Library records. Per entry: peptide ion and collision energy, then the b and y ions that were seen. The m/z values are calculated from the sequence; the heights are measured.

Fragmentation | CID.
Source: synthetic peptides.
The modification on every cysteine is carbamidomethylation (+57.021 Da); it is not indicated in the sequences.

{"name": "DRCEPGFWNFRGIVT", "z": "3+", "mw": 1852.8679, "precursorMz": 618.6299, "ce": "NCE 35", "mass": [219.134, 272.135, 273.174, 281.108, 329.634, 332.218, 346.708, 358.145, 389.239, 403.730, 431.679, 432.166, 496.769, 524.719, 545.341, 561.209, 581.740, 598.814, 647.341, 655.275, 658.261, 692.409, 711.862, 715.283, 733.325, 761.836, 806.452, 818.378, 862.351, 867.912, 992.531, 1048.431, 1139.600, 1162.474, 1309.542], "height": [4, 1, 1, 1, 1, 1, 1, 1, 1, 1, 7, 7, 4, 6, 2, 3, 5, 1, 1, 3, 1, 2, 1, 1, 7, 3, 3, 91, 4, 100, 2, 1, 1, 1, 1], "ann": ["y2", "b2", "y5++", "b4++", "b5++", "y3", "y6++", "b6++", "y4", "y7++", "b7++", "b3", "y8++", "b8++", "y5", "b4", "b9++", "y10++", "y11++", "b10++", "b5", "y6", "y12++", "b6", "b11++", "b12++", "y7", "b13++", "b7", "b14++", "y8", "b8", "y9", "b9", "b10"]}

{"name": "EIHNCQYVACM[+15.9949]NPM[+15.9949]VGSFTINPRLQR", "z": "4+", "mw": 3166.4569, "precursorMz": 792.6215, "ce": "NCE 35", "mass": [261.824, 303.178, 333.202, 335.211, 382.224, 392.233, 411.235, 430.242, 463.265, 473.198, 494.236, 499.299, 512.277, 522.732, 544.628, 558.251, 572.363, 572.833, 582.642, 616.349, 631.654, 638.266, 644.860, 654.266, 684.997, 694.394, 708.676, 711.784, 741.699, 768.805, 782.325, 816.438, 817.331, 838.740, 873.459, 890.849, 896.542, 918.075, 940.383, 945.388, 946.977, 955.769, 968.894, 975.784, 997.590, 1012.410, 1013.479, 1026.992, 1044.457, 1062.511, 1112.045, 1115.494, 1136.468, 1144.659, 1193.577, 1231.691, 1257.606, 1275.525, 1298.558, 1422.560, 1463.172, 1519.714, 1536.603], "height": [2, 1, 1, 1, 2, 3, 1, 1, 3, 6, 4, 4, 3, 10, 71, 8, 2, 1, 5, 4, 8, 5, 24, 2, 34, 13, 34, 9, 9, 20, 9, 100, 21, 1, 38, 1, 2, 3, 6, 13, 12, 2, 2, 1, 2, 1, 2, 41, 14, 65, 6, 15, 1, 1, 1, 1, 2, 3, 1, 1, 1, 2, 6], "ann": ["y6+++", "y2", "y8+++", "y5++", "y9+++", "y6++", "y10+++", "y11+++", "y12+++", "b7++", "b4", "y8++", "y13+++", "b8++", "y14+++", "b9++", "y4", "y9++", "y15+++", "y10++", "y16+++", "b10++", "y11++", "b5", "y17+++", "y12++", "y18+++", "b11++", "y19+++", "b12++", "b6", "y14++", "b13++", "y21+++", "y15++", "b14++", "y7", "b23+++", "b15++", "b7", "y16++", "b24+++", "b16++", "y24+++", "y8", "b17++", "y25+++", "y17++", "b8", "y18++", "y19++", "b9", "b19++", "y9", "y20++", "y10", "y21++", "b10", "b22++", "b11", "y24++", "y25++", "b12"]}

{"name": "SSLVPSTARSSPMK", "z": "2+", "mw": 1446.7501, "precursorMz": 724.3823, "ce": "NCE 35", "mass": [278.153, 288.155, 375.206, 387.224, 439.232, 450.251, 462.238, 484.277, 531.274, 537.283, 549.270, 571.309, 580.808, 585.809, 637.350, 651.330, 672.356, 743.393, 776.408, 877.456, 899.495, 964.488, 986.527, 1061.541, 1073.559, 1160.609, 1170.611, 1273.693, 1301.652, 1360.725], "height": [1, 10, 4, 8, 1, 1, 2, 1, 62, 1, 2, 2, 12, 1, 5, 3, 2, 1, 4, 2, 2, 5, 2, 100, 6, 3, 1, 2, 4, 1], "ann": ["y2", "b3", "y3", "b4", "y8++", "b9++", "y4", "b5", "y10++", "b11++", "y5", "b6", "y11++", "b12++", "y12++", "b13++", "b7", "b8", "y7", "y8", "b9", "y9", "b10", "y10", "b11", "y11", "b12", "y12", "b13", "y13"]}

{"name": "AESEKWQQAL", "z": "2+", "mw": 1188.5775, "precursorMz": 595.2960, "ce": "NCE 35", "mass": [201.087, 203.139, 288.119, 331.198, 366.172, 417.162, 430.201, 451.740, 459.256, 494.230, 495.256, 529.749, 545.257, 559.777, 645.336, 731.336, 773.430, 859.394, 902.473, 987.453, 989.505, 1058.490], "height": [9, 10, 2, 10, 1, 9, 1, 1, 6, 18, 19, 100, 12, 3, 11, 10, 7, 28, 3, 27, 24, 3], "ann": ["b2", "y2", "b3", "y3", "b6++", "b4", "b7++", "y7++", "y4", "b8++", "y8++", "b9++", "b5", "y9++", "y5", "b6", "y6", "b7", "y7", "b8", "y8", "b9"]}

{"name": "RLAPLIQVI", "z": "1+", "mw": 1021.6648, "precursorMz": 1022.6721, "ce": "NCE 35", "mass": [341.230, 359.229, 438.282, 472.313, 551.366, 664.450, 682.450, 753.487, 792.509, 866.571, 891.577], "height": [17, 8, 2, 4, 28, 20, 15, 10, 48, 7, 100], "ann": ["b3", "y3", "b4", "y4", "b5", "b6", "y6", "y7", "b7", "y8", "b8"]}

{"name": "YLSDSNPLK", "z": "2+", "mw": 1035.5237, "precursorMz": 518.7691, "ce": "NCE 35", "mass": [147.113, 236.150, 260.197, 277.155, 337.179, 357.250, 364.187, 380.695, 471.293, 479.214, 558.325, 566.246, 673.352, 680.289, 760.384, 777.341, 873.468, 890.425], "height": [1, 1, 1, 27, 1, 2, 3, 3, 1, 3, 3, 1, 5, 1, 100, 1, 3, 5], "ann": ["y1", "y4++", "y2", "b2", "y6++", "y3", "b3", "y7++", "y4", "b4", "y5", "b5", "y6", "b6", "y7", "b7", "y8", "b8"]}